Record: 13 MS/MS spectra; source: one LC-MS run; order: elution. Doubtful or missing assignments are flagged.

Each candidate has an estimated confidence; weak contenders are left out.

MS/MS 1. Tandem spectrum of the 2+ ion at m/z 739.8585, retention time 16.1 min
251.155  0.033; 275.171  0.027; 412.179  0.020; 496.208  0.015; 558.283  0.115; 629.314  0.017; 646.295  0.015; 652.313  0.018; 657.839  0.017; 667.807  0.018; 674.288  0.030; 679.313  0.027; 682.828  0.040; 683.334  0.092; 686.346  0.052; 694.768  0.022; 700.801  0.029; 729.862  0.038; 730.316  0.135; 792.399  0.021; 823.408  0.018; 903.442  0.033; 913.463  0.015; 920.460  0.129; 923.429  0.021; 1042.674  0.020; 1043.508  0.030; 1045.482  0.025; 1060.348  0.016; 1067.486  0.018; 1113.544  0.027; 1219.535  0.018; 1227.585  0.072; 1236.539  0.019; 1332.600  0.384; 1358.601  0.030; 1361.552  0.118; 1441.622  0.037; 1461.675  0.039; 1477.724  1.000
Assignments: 275.171 y2 | 558.283 y5 | 686.346 y6 | 913.463 y8 | 1113.544 y10 | 1227.585 y11 | 682.828 y12(2+) | 251.155 b2 | 679.313 b6 | 792.399 b7 | 920.460 b8 | 903.442 b8-17 | 1477.724 parent | 412.179 internal-QPGE | 683.334 y12(2+) iso1
Match: IHNAENIQPGEQK as its M+1 isotope
Assignment confidence: high, 90%
Lower-ranked matches: none found
Intensity explained: 60%
Order not fixed by the main ion series: A4-E5, P9-E11, Q12-K13

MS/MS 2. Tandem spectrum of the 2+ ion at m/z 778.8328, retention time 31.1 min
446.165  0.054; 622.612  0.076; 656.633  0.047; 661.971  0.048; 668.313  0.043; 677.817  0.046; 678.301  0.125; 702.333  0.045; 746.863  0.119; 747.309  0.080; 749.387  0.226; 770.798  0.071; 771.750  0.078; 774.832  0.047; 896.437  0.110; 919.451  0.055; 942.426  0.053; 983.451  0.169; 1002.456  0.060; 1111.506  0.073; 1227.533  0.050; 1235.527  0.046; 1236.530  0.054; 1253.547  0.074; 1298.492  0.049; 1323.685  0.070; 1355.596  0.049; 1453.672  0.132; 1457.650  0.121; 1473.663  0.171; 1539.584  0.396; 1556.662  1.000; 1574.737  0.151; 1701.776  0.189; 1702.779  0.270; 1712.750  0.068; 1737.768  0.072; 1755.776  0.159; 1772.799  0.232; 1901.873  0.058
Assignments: 749.387 y6 | 896.437 y7 | 983.451 y8 | 1111.506 y9 | 1355.596 y11 | 678.301 y11(2+) | 1556.662 parent
Match: SNEDQSM(ox)GNW(kyn)QIK
Assignment confidence: very low, 35%
Lower-ranked matches: none found

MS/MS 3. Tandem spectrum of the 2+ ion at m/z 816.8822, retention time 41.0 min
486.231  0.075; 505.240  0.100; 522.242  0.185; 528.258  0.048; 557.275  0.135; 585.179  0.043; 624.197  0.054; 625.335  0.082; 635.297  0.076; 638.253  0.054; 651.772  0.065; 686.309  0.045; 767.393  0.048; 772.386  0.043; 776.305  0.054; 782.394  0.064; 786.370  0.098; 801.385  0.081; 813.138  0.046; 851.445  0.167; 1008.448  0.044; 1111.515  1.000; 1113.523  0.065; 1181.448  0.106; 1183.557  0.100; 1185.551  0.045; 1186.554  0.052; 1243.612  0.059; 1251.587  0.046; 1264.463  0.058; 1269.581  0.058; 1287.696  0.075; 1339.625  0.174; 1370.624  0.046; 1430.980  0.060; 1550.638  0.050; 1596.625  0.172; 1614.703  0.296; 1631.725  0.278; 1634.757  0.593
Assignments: 625.335 y6 | 851.445 y8 | 1111.515 y10 | 1269.581 y12 | 1370.624 y13 | 635.297 b6 | 1008.448 b9 | 1251.587 y12-18
Match: YVTSAP(ox)M(ox)PEPQAPGR
Assignment confidence: very low, 35%
Lower-ranked matches: none found

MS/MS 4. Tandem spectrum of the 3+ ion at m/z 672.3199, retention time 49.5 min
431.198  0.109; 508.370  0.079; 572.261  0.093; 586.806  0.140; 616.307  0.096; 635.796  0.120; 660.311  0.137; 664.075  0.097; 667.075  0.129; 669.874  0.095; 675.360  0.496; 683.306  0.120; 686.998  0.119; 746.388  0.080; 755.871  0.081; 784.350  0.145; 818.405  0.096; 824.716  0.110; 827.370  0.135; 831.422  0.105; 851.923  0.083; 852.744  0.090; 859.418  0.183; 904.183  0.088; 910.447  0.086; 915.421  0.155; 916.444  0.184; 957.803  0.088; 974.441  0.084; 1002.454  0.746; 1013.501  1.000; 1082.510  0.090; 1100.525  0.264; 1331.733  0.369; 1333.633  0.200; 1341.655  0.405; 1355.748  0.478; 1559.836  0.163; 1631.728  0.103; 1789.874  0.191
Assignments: 859.418 y8 | 916.444 y9 | 1013.501 y10 | 1100.525 y11 | 660.311 b5 | 915.421 b8 | 1002.454 b9 | 1082.510 y11-18 | 827.370 b7-17
Match: GW(diox)LRDPSASPGDAGEQAIR
Assignment confidence: very low, 35%
Lower-ranked matches: none found

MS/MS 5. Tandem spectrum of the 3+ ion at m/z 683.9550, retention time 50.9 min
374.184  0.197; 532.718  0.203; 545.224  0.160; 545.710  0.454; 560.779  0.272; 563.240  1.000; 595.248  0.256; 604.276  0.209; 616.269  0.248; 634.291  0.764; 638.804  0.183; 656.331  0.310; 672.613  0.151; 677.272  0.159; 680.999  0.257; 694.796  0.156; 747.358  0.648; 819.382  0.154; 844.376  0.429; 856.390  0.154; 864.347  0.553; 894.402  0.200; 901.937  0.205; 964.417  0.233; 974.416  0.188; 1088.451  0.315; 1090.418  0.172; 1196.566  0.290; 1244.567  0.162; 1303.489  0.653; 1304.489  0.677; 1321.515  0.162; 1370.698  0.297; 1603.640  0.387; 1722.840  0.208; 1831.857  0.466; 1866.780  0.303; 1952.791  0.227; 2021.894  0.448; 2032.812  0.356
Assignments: 563.240 y5 | 747.358 y7 | 374.184 y7(2+) | 844.376 y8 | 545.224 b5 | 864.347 b8 | 616.269 y6-18 | 595.248 b11-17(2+)
Match: GDRSEDFGVNED(-h2o)LADSDAR
Assignment confidence: very low, 35%
Lower-ranked matches: none found

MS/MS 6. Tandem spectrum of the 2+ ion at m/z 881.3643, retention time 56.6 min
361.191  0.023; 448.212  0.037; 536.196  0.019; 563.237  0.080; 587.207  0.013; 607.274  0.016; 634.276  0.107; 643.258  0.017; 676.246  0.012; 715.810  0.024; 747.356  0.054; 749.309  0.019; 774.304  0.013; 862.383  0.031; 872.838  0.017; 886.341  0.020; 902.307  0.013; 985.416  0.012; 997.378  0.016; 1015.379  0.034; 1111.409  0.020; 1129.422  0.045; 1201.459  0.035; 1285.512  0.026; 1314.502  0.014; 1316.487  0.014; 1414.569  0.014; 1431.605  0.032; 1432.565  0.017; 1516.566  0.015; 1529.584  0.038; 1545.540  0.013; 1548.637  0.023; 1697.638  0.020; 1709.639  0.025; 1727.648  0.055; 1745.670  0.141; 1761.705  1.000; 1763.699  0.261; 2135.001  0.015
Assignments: 448.212 y4 | 563.237 y5 | 634.276 y6 | 747.356 y7 | 715.810 y13(2+) | 536.196 b5 | 749.309 b7 | 1314.502 b12 | 1516.566 b14 | 1111.409 b10-17 | 872.838 parent-17(2+) | 1761.705 parent
Match: SEDFGVNEDLADSDAR, carrying a sodium ion in place of a proton (+21.982 Da) at an undetermined site
Assignment confidence: high, 90%
Lower-ranked matches: none found

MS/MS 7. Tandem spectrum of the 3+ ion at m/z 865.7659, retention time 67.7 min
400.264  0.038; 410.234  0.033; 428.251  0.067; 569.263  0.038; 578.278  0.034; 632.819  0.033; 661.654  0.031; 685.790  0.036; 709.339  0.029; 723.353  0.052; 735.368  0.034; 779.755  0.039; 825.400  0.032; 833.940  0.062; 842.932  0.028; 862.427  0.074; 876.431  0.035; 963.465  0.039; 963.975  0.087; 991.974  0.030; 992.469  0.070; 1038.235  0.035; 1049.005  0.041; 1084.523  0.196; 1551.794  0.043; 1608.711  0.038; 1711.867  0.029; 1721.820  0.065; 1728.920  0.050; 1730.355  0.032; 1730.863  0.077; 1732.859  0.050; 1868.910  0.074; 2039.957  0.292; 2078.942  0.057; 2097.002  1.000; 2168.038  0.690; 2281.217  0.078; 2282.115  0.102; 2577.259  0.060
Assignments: 578.278 y6 | 1721.820 y20 | 1868.910 y21 | 963.465 y22(2+) | 991.974 y23(2+) | 2039.957 y24 | 2097.002 y25 | 1049.005 y25(2+) | 2168.038 y26 | 1084.523 y26(2+) | 428.251 b5 | 410.234 b5-18 | 963.975 y22(2+) iso1 | 992.469 y23(2+) iso1
Match: GGSLLAGGGGFGGGSLSGGGGSR(me)SISASSAR
Assignment confidence: very low, 30%
Lower-ranked matches: none found

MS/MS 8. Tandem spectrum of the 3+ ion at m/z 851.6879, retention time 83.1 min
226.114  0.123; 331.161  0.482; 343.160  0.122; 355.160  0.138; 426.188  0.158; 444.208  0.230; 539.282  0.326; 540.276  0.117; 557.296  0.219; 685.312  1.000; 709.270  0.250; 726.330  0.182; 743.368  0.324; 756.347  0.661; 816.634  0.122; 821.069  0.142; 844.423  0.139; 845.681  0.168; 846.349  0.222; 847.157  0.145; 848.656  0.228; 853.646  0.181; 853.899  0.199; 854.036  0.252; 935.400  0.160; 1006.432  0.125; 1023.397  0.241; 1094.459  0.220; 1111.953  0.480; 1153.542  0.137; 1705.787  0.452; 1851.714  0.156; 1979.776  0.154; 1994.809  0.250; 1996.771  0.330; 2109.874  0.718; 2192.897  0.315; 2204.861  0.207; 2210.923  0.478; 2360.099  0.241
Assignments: 331.161 y3 | 685.312 y6 | 756.347 y7 | 1996.771 y19 | 2109.874 y20 | 2210.923 y21 | 343.160 b3 | 444.208 b4 | 557.296 b5 | 743.368 b6 | 844.423 b7 | 1979.776 y19-17 | 2192.897 y21-18 | 539.282 b5-18 | 540.276 b5-17 | 1851.714 b18-17 | 2204.861 b21-18 | 845.681 parent-18(3+) | 355.160 internal-PQE
Match: DNLTLWTADNAGEEGGEAPQEPQS plus an aluminium ion in place of three protons (+23.958 Da), site not determined
Assignment confidence: low, 40%
Lower-ranked matches: none found

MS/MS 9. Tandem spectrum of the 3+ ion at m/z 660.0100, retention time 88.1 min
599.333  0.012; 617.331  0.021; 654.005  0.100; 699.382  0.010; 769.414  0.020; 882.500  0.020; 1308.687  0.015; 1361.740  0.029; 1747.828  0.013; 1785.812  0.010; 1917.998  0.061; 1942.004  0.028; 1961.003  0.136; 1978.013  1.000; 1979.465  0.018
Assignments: 769.414 b7 | 882.500 b8 | 654.005 parent-18(3+)
Match: RVELEAALQQAKEELAR + an aluminium ion in place of three protons (+23.958 Da) (site open)
Assignment confidence: very low, 30%
Lower-ranked matches: none found

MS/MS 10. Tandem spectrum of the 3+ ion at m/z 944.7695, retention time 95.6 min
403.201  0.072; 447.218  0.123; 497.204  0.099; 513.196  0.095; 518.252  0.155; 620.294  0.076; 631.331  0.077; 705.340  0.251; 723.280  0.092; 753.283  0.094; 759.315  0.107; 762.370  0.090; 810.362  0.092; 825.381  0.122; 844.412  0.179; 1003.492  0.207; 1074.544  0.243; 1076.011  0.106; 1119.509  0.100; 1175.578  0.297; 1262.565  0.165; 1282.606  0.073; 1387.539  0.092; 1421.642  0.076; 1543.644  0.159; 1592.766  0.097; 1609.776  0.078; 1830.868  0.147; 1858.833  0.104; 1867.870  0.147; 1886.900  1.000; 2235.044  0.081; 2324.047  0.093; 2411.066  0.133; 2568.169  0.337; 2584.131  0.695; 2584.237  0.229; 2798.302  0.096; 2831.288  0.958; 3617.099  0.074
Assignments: no assignments
Match: none found

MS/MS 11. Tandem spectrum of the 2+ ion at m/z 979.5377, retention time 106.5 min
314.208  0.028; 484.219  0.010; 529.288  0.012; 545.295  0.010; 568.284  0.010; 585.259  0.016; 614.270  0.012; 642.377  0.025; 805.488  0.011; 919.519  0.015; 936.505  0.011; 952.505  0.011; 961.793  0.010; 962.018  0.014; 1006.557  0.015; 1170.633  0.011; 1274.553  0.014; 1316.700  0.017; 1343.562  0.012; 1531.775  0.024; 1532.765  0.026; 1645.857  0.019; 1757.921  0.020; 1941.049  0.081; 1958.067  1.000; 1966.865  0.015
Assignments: 805.488 y6 | 919.519 y7 | 1006.557 y8 | 1316.700 y10 | 1531.775 y12 | 1757.921 y14 | 314.208 b3 | 642.377 b6 | 952.505 b8 | 1958.067 parent
Match: SLIINTFYSNKEIFLR
Assignment confidence: high, 90%
Lower-ranked matches: none found
Intensity explained: 80%
Order not fixed by the main ion series: S1-L2, N5-T6, F7-Y8, K11-R16

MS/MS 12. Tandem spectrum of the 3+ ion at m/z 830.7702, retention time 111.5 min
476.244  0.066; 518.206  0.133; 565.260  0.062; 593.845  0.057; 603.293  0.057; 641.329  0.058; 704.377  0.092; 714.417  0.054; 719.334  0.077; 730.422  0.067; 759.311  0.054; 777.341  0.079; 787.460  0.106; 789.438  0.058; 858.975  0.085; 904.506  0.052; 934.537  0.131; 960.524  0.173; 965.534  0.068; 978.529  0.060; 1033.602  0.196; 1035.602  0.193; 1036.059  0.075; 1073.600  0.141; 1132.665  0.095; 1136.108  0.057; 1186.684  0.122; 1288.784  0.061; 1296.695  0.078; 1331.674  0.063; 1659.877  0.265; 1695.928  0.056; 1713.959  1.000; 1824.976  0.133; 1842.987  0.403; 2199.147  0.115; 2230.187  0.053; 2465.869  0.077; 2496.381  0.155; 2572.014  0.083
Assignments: 787.460 y7 | 934.537 y8 | 1033.602 y9 | 1132.665 y10 | 1288.784 y12 | 1713.959 y16 | 1842.987 y17 | 978.529 y18(2+) | 777.341 b7 | 1695.928 y16-18 | 1824.976 y17-18
Match: GM(diox)SLNLEPDNVGVVVFGNDKLIK
Assignment confidence: very low, 35%
Lower-ranked matches: none found

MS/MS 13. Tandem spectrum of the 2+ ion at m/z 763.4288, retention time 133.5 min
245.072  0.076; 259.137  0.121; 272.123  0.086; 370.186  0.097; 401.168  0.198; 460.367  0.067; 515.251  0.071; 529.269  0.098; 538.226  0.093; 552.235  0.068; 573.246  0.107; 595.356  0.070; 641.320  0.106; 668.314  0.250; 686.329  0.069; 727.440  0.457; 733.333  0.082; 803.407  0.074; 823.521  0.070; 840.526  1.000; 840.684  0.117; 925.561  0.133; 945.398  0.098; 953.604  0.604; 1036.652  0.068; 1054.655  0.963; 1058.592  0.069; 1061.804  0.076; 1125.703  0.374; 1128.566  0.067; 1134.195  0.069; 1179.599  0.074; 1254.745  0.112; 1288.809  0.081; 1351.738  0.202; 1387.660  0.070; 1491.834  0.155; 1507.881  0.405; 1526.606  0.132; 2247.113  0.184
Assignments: 727.440 y6 | 840.526 y7 | 953.604 y8 | 1054.655 y9 | 1125.703 y10 | 1254.745 y11 | 272.123 b3 | 401.168 b4 | 573.246 b6 | 686.329 b7 | 1351.738 b13 | 1036.652 y9-18 | 668.314 b7-18
Match: GVDEATIIDILT(-h2o)KR
Assignment confidence: low, 45%
Lower-ranked matches: GVDEATIID(-h2o)ILTKR (low, 40%)
The site of the modification is ambiguous.

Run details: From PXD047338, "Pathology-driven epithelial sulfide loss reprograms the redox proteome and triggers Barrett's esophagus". Organism: Homo sapiens. Enzymatic digestion was performed using trypsin. What were the spectra measured on? timsTOF Pro 2.